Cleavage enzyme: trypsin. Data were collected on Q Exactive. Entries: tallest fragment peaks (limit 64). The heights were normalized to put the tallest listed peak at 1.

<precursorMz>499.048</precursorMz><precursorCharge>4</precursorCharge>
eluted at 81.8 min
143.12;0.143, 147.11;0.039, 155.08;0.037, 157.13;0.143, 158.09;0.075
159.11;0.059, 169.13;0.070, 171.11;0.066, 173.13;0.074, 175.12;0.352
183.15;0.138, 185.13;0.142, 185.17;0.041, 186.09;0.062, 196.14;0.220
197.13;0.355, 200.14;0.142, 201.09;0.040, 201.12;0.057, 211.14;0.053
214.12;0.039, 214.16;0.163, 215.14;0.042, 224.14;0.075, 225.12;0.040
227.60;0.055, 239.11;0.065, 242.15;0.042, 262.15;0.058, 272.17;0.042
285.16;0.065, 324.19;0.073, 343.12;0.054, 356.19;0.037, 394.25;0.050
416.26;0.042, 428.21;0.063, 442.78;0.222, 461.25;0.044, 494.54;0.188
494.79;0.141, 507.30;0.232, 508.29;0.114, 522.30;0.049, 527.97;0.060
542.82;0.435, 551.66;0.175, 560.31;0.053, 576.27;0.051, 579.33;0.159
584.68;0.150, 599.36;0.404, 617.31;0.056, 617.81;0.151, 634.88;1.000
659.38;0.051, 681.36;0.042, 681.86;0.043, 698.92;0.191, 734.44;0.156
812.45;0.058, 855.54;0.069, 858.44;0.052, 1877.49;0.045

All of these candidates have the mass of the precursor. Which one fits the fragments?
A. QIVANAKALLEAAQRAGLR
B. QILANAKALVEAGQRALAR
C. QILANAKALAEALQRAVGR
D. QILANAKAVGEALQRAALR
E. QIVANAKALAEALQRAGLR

Result: E, QIVANAKALAEALQRAGLR.

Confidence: 99%
Peaks accounted for: 143.12 int VA-CO, 157.13 int AL-CO, 158.09 y1-NH3, 171.11 int VA, 175.12 y1, 185.13 int AL, 186.09 int AN, 200.14 int AK, 201.09 int AE, 214.16 a2, 224.14 b2-H2O, 225.12 b2-NH3, 242.15 b2, 285.16 int VAN, 324.19 b3-NH3, 356.19 int VANA, 394.25 b4-H2O, 416.26 y4, 442.78 y8²⁺, 494.54 precursor-H2O⁴⁺, 494.79 precursor-NH3⁴⁺, 507.30 y9²⁺, 508.29 b5-H2O, 527.97 y15³⁺, 542.82 y10²⁺, 551.66 y16³⁺, 579.33 b6-H2O, 584.68 y17³⁺, 599.36 y11²⁺, 634.88 y12²⁺, 698.92 y13²⁺, 734.44 y14²⁺